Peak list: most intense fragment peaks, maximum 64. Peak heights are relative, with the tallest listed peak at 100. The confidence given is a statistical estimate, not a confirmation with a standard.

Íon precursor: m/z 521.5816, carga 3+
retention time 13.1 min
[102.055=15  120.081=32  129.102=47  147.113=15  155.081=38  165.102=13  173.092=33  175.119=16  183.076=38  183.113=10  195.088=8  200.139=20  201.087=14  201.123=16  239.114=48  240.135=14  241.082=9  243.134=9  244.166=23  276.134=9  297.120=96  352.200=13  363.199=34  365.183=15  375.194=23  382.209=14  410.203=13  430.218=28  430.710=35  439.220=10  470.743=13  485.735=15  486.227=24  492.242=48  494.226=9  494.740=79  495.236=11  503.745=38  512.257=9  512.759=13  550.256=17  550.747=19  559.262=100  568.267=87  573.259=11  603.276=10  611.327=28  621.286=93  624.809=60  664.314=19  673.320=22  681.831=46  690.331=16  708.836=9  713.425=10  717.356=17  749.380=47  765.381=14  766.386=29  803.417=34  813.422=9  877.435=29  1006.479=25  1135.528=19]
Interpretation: EANLEEQKEESTR
Est. probability: 0.99
Modified residues: none; Elemental formula: C62H103N19O28; Monoisotopic mass: 1561.7220 Da; Mass error: +0.6 ppm; Explained intensity: 64%; Cleavages seen: 11 of 12; Source protein: K Homology domain-containing protein (TGME49_209210, S8FEY2); Position in protein: 544-556
Annotation: 175.12 (y1), 363.20 (y3), 492.24 (y4), 621.29 (y5), 749.38 (y6), 375.19 (y6++), 877.44 (y7), 439.22 (y7++), 1006.48 (y8), 503.75 (y8++), 1135.53 (y9), 568.27 (y9++), 624.81 (y10++), 681.83 (y11++), 717.36 (y12++), 201.09 (b2), 603.28 (y5-H2O), 430.22 (y7-H2O++), 430.71 (y7-NH3++), 494.74 (y8-H2O++), 495.24 (y8-NH3++), 559.26 (y9-H2O++), 673.32 (y11-NH3++), 708.84 (y12-NH3++), 183.08 (b2-H2O), 297.12 (b3-H2O), 410.20 (b4-H2O), 102.06 (a1), 173.09 (a2), 243.13 (LE internal)

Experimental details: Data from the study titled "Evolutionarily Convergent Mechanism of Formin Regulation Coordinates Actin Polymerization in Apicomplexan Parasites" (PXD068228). Derived from Toxoplasma gondii ME49. Sample conditions: strain: ME49; extract: in-gel tryptic digest. The proteins underwent trypsin digestion. The instrument was Orbitrap Eclipse.